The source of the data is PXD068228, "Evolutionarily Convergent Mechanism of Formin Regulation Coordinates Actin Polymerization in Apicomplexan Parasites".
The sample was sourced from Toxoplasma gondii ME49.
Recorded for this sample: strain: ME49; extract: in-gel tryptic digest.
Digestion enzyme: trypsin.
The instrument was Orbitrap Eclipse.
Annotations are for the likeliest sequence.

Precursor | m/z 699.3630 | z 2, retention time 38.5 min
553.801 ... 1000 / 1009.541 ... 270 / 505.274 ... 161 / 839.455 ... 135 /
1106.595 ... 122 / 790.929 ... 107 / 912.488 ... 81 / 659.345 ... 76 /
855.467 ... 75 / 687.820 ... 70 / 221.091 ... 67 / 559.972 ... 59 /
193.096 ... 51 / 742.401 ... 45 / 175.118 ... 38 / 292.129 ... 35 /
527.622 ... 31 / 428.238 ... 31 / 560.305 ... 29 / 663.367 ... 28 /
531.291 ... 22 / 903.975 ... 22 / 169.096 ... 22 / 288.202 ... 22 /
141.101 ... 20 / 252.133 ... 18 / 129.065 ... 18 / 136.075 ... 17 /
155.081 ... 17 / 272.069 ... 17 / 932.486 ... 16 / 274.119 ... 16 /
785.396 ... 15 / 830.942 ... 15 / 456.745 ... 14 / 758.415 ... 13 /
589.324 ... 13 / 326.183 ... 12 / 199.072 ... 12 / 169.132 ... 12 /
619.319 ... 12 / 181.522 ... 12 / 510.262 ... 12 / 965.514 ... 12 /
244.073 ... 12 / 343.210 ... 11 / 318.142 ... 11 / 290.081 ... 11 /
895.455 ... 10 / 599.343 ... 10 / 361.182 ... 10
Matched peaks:
| m/z | ion |
|---|---|
| 175.118 | y1 |
| 343.210 | y3 |
| 531.291 | y5 |
| 659.345 | y7 |
| 758.415 | y8 |
| 855.467 | y9 |
| 428.238 | y9(2+) |
| 912.488 | y10 |
| 456.745 | y10(2+) |
| 1009.541 | y11 |
| 505.274 | y11(2+) |
| 1106.595 | y12 |
| 553.801 | y12(2+) |
| 589.324 | y13(2+) |
| 221.091 | b2 |
| 292.129 | b3 |
| 326.183 | y3-17 |
| 895.455 | y10-17 |
| 274.119 | b3-18 |
| 193.096 | a2 |
| 129.065 | internal-GA |
| 141.101 | internal-AP-28 |
| 155.081 | internal-PG |
| 169.096 | internal-AP |
| 252.133 | internal-PPG |
| 136.075 | imm Y |
Rank 1: GYAPPGPVGASTPAR
Est. probability: 0.99
Formula: C62H96N18O19
Monoisotopic mass: 1396.7099 Da
Share of listed intensity explained: 75%
Bond coverage: 10 of 14
Taxon: Toxoplasma gondii